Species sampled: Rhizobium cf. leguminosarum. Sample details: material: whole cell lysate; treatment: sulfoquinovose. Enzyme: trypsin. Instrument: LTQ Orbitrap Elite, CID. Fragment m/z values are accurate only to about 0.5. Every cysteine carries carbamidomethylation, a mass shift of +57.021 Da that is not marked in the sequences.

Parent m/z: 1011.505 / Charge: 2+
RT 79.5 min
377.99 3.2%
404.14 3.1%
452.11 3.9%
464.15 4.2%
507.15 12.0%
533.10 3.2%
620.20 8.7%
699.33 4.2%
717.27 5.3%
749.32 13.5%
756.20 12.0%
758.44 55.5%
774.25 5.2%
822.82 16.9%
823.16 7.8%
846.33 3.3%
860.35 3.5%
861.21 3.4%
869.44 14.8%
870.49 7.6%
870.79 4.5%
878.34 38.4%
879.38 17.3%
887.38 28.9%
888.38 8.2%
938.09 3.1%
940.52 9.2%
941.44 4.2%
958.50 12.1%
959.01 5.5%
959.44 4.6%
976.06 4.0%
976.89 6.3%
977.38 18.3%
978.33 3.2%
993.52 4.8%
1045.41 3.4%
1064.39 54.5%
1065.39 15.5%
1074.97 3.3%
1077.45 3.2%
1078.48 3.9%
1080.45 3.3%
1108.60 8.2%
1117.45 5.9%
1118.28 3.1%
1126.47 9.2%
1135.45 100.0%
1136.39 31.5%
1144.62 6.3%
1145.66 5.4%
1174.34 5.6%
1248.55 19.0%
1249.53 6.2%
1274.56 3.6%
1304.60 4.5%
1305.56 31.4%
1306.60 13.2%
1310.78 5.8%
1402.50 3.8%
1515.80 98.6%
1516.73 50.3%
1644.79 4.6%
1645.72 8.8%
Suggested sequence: TYLEPLGIASVEESEASAR
P(correct): 0.99
Close rivals: none
Formula: C87H140N22O33
Explained intensity: 87%
Measured neutral mass: 2020.995 Da
Stretches of unproven order: T1-L3, P5-L6, S14-E15, A16-R19
Fragment assignments:
mz,ion
377.99,b3
404.14,y4
507.15,b4
620.20,y6
699.33,b6-H2O
717.27,b6
749.32,y7
756.20,b7-H2O
758.44,y15^2
774.25,b7
822.82,y16^2
860.35,y8-H2O
869.44,b8-H2O
870.49,b8-H2O iso1
878.34,y8
879.38,y8 iso1
887.38,b8
888.38,b8 iso1
940.52,b9-H2O
958.50,b9
977.38,y9
978.33,y9 iso1
1045.41,b10
1064.39,y10
1065.39,y10 iso1
1117.45,y11-H2O
1118.28,y11-H2O iso1
1126.47,b11-H2O
1135.45,y11
1136.39,y11 iso1
1144.62,b11
1145.66,b11 iso1
1248.55,y12
1249.53,y12 iso1
1305.56,y13
1306.60,y13 iso1
1402.50,b13
1515.80,y15
1516.73,y15 iso1
1644.79,y16